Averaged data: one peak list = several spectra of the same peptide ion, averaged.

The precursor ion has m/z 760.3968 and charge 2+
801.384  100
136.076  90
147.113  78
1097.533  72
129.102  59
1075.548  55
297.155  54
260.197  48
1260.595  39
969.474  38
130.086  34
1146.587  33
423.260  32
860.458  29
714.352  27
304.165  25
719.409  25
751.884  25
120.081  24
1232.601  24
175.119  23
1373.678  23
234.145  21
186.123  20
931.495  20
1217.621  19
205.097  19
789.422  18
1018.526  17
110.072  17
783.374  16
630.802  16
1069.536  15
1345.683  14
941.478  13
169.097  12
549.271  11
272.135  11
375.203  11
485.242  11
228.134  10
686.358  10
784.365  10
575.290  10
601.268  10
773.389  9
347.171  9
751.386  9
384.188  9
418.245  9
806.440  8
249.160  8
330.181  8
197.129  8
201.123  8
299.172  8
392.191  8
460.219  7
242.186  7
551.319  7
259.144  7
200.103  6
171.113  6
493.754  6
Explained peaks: 129.102 y1-H2O | 130.086 y1-NH3 | 136.076 Imm-Y | 147.113 y1 | 169.097 int. PA | 200.103 int. AQ | 201.123 int. LS | 228.134 int. NL | 242.186 y2-H2O | 260.197 y2 | 272.135 b2 | 297.155 int. PAQ | 384.188 int. SPAQ | 392.191 b7-H2O^2+ | 423.260 y3 | 460.219 int. PAQY | 485.242 b9^2+ | 549.271 b10^2+ | 551.319 y4 | 601.268 b5 | 630.802 b11^2+ | 686.358 a6 | 714.352 b6 | 719.409 y6 | 751.386 prec-H2O^2+ | 751.884 prec-NH3^2+ | 773.389 a7 | 783.374 b7-H2O | 784.365 b7-NH3 | 801.384 b7 | 806.440 y7 | 941.478 a9 | 969.474 b9 | 1069.536 a10 | 1097.533 b10 | 1232.601 a11 | 1260.595 b11 | 1345.683 y12-H2O | 1373.678 b12
Leading candidate: RDQSNLSPAQYLK
Confidence in the match: 99%
Alternatives: nothing close
Calculated mass: 1518.7791 Da | Intensity explained: 70% | Cleavages seen: 8 of 12 | From protein: Uncharacterized protein YdiH (ydiH, P64476) | Location: 17-29 | Order not fixed by the main ion series: R1-D2, Q3-N5, P8-A9

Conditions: The sample under study is from Escherichia coli. Ions fragmented via HCD.